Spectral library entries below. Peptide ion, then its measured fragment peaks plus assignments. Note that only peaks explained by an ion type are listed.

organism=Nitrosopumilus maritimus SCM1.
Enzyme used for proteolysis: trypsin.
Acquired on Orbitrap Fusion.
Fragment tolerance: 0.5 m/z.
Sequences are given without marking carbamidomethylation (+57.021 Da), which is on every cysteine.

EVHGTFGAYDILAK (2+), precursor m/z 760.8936
129.14: 350 = y1-H2O;
136.07: 877 = imm. Y;
147.09: 446 = y1;
201.17: 982 = a2;
211.18: 187 = b2-H2O;
218.22: 311 = y2;
229.18: 471 = b2;
331.27: 344 = y3;
348.23: 327 = b3-H2O;
366.20: 446 = b3;
423.26: 175 = b4;
444.38: 202 = y4;
646.91: 1000 = y12(2+);
751.94: 698 = precursor-H2O(2+);
781.44: 257 = b8-H2O;
799.42: 299 = b8;
850.58: 361 = y8;
934.51: 278 = a9;
962.45: 235 = b9;
997.57: 311 = y9;
998.64: 197 = y9 M+1;
1059.56: 198 = b10-H2O;
1077.46: 381 = b10;
1098.65: 231 = y10;
1155.64: 877 = y11;
1156.63: 530 = y11 M+1;
1190.60: 258 = b11
Est. probability: 99%